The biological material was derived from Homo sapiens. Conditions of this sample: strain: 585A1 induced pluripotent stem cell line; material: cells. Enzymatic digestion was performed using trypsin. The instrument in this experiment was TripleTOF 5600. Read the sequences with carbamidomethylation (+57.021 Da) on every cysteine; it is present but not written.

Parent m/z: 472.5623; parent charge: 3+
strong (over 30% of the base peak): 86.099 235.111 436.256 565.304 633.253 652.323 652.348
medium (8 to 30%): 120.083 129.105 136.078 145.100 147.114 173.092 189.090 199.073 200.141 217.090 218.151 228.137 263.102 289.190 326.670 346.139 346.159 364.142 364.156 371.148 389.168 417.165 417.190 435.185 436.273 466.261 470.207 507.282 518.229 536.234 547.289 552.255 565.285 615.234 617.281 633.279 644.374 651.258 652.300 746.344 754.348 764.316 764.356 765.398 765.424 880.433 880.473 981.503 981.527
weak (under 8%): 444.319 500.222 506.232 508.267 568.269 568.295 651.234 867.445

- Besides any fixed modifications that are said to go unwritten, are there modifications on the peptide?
  No modifications to list.

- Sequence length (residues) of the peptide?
  Number of residues: 13.

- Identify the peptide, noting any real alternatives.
  DFTATDLSEFAAK, probability 99%

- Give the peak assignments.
  86.099 (imm L/I), 120.083 (imm F), 147.114 (y1), 173.092 (int(TA)), 200.141 (y2-H2O), 218.151 (y2), 235.111 (a2), 263.102 (b2), 289.190 (y3), 326.670 (y6^2), 346.139 (b3-H2O), 364.156 (b3), 389.168 (int(TATD)), 435.185 (b4), 436.256 (y4), 518.229 (b5-H2O), 536.234 (b5), 547.289 (y5-H2O), 565.304 (y5), 568.295 (y11-H2O^2), 633.253 (b6-H2O), 651.258 (b6), 652.323 (y6), 746.344 (b7-H2O), 764.356 (b7), 765.424 (y7), 880.433 (y8), 981.503 (y9)

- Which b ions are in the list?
  b2, b3, b4, b5, b6 and b7.

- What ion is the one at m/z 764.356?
  Assignment for m/z 764.356: b7, i.e. the first 7 residues (DFTATDL), charge 1+.